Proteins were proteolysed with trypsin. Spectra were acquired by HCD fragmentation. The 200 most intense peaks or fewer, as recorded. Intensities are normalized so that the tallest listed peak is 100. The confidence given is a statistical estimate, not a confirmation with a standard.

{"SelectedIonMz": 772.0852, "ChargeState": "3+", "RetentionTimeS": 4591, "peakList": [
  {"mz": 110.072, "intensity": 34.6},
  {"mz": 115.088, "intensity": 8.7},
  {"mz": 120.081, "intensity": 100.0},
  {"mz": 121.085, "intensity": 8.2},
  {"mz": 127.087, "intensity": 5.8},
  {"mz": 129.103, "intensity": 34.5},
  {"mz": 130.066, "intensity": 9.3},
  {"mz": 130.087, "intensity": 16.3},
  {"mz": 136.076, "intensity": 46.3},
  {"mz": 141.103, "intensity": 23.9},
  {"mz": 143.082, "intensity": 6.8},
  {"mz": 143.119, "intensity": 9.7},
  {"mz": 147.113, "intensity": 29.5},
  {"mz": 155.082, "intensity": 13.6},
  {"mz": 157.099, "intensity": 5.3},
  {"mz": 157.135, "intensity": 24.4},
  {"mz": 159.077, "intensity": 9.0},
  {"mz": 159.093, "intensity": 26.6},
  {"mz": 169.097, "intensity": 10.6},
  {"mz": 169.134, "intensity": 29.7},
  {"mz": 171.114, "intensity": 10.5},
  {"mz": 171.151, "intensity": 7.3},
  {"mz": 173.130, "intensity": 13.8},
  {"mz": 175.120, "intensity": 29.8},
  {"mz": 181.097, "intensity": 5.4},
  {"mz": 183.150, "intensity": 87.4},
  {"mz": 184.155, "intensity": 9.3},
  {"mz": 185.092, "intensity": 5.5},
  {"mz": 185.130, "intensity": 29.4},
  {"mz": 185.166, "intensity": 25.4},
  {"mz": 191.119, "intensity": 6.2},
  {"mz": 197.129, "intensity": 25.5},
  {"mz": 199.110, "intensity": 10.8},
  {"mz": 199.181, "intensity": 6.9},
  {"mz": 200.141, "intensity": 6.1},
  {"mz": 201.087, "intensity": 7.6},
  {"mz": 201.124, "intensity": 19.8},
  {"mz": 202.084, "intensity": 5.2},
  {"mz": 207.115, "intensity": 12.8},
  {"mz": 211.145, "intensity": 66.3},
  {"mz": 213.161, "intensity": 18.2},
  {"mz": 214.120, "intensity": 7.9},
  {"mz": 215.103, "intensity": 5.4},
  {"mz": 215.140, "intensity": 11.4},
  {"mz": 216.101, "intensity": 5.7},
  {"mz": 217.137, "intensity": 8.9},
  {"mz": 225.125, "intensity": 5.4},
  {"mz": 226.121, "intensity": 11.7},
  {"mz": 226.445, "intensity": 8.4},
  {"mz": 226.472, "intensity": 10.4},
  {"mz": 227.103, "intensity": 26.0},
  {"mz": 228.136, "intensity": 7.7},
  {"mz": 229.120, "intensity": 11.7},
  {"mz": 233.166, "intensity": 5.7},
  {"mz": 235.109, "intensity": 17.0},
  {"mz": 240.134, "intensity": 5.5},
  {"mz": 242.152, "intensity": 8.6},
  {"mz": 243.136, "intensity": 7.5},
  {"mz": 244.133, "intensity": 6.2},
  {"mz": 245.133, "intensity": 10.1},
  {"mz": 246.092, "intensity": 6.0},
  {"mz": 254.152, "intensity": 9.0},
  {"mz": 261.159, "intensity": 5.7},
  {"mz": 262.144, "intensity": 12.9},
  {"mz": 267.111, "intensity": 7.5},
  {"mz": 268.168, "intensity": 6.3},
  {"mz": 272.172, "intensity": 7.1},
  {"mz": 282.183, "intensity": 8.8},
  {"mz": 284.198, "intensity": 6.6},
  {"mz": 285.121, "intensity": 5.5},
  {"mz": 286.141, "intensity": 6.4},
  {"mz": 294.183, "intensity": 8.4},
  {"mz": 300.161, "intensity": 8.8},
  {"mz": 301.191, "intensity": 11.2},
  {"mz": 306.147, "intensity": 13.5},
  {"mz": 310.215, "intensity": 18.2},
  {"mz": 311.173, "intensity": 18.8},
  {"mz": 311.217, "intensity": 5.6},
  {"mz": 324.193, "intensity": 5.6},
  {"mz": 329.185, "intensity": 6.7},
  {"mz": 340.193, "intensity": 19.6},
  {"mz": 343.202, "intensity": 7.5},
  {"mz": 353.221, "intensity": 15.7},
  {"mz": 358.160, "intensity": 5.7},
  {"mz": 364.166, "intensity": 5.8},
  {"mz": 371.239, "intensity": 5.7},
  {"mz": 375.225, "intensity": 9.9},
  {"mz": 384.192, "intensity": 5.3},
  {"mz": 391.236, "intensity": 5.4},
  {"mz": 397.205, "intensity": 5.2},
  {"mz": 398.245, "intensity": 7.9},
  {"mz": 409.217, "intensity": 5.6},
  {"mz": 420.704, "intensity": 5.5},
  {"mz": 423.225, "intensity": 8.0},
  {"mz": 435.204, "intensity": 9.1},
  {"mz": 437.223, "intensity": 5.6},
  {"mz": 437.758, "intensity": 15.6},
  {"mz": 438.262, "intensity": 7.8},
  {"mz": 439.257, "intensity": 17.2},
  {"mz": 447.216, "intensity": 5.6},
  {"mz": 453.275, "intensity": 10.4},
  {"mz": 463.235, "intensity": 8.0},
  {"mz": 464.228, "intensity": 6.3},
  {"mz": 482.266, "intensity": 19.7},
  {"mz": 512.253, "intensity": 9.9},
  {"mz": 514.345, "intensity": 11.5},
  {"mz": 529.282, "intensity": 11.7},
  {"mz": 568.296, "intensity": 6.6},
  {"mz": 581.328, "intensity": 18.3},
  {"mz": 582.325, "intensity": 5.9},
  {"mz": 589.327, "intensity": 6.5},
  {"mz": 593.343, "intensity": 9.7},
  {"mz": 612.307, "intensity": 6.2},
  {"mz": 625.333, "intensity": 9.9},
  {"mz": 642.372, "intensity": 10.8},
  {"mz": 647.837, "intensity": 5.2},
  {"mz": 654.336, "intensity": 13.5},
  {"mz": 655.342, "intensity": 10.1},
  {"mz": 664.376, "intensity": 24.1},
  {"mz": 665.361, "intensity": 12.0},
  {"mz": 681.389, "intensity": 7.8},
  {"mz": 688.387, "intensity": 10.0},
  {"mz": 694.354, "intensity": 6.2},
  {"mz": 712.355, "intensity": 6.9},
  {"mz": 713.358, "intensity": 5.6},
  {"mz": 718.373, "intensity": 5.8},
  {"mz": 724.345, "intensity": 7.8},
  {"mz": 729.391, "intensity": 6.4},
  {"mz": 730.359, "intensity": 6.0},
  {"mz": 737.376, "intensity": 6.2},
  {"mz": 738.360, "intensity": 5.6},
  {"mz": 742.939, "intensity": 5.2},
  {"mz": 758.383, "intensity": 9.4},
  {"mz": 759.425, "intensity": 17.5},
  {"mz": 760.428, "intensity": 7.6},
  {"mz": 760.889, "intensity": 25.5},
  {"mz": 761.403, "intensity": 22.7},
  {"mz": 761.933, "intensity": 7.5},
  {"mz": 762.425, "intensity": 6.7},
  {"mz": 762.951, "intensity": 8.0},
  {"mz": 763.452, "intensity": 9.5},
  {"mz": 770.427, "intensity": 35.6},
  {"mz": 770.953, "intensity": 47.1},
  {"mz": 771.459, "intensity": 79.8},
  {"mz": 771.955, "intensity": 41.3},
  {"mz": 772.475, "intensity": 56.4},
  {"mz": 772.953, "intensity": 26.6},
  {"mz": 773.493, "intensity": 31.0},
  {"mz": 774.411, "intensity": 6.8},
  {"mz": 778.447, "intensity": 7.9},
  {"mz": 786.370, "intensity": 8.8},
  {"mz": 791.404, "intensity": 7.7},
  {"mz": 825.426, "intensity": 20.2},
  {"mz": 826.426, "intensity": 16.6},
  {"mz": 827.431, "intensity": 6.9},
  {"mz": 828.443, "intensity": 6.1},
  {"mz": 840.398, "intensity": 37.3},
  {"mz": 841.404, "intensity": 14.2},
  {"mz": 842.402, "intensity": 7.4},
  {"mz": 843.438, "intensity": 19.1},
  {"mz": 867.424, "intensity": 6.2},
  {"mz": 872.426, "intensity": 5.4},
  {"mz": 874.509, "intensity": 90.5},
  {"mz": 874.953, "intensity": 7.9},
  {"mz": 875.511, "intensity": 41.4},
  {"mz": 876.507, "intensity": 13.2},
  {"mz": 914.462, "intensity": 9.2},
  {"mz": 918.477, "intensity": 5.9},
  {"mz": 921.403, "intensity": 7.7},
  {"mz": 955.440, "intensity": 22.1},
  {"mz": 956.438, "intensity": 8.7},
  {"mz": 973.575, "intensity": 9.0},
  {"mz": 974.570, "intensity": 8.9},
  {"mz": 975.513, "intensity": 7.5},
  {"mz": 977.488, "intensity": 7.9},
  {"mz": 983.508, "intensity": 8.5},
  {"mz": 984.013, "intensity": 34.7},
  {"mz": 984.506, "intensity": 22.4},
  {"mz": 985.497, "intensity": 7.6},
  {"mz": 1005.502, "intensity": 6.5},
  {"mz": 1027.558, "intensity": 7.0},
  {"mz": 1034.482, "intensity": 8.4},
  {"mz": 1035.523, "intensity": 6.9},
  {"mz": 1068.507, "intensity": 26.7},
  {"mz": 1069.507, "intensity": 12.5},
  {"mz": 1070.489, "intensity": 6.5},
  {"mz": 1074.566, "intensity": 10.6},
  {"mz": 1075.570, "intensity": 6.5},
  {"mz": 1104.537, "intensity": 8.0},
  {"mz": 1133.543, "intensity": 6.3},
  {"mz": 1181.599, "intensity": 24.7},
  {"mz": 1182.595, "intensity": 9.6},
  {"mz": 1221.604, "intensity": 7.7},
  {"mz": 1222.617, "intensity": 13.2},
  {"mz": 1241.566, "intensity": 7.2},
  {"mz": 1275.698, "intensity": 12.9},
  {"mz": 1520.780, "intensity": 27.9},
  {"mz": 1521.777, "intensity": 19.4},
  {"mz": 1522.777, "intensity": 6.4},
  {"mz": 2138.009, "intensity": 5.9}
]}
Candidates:
1) ALVNMISNPVNSTVPIAAEVFK - 99%
Molecular formula: C104H172N26O31S; Monoisotopic mass: 2313.2403 Da; Error: -2.8 ppm; Share of listed intensity explained: 28%; Cleavages seen: 15 of 21; Precursor neutral mass: 2313.234 Da
Fragment annotation: imm. F 120.081, imm. F isotope 121.085, y1-H2O 129.103, y1-NH3 130.087, y1 147.113, a2 157.135, b2 185.130, y3++ 197.129, internal PIA 282.183, b3 284.198, y2 294.183, internal VPI 310.215, internal NPV 311.173, internal VPI isotope 311.217, internal PIAA 353.221, b4 398.245, y8++ 437.758, y8++ isotope 438.262, internal PIAAE 482.266, b5-NH3 512.253, b5 529.282, y11++ 581.328, b6-NH3 625.333, b6 642.372, y6 664.376, b7 729.391, b8-H2O 825.426, b8-H2O isotope 826.426, b8-H2O 2nd isotope 827.431, b8 843.438, y8 874.509, y8 isotope 875.511, y8 2nd isotope 876.507, y9 973.575, y9 isotope 974.570, b12-H2O 1222.617, y12 1275.698, b15-NH3 1520.780, b15-NH3 isotope 1521.777, b15-NH3 2nd isotope 1522.777